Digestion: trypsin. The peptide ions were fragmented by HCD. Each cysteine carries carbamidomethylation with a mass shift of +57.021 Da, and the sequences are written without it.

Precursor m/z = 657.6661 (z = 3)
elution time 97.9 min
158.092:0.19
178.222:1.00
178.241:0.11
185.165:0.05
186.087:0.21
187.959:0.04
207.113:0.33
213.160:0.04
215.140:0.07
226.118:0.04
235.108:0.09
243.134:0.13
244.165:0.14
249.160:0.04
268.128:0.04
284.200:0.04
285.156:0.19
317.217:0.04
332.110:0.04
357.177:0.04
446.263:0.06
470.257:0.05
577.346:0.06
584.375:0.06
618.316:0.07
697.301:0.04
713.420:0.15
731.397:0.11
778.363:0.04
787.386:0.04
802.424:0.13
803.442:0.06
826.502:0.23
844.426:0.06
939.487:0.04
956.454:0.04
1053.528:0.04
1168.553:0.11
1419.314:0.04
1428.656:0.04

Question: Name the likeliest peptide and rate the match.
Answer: NAVLEYIDNHALGDEGIK
Estimated confidence: 99%

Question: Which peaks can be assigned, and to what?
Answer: 317.217 is y3 +GIK, 446.263 is y4 +E, 618.316 is y6 +GD, 731.397 is y7 +L, 802.424 is y8 +A, 939.487 is y9 +H, 470.257 is y9++, 1053.528 is y10 +N, 1168.553 is y11 +D, 787.386 is y14++ +EYI, 186.087 is b2 +NA, 285.156 is b3 +V, 803.442 is b7, 778.363 is y14-H2O++, 268.128 is b3-NH3, 158.092 is a2, 357.177 is internal ALGD

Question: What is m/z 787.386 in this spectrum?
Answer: The ion y14++ gives the peak at m/z 787.386; it corresponds to the last 14 residues (EYIDNHALGDEGIK), charge 2+.

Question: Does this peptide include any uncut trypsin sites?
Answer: No.

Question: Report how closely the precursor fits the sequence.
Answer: The calculated value is m/z 657.6654, and the resulting error is +1.0 ppm.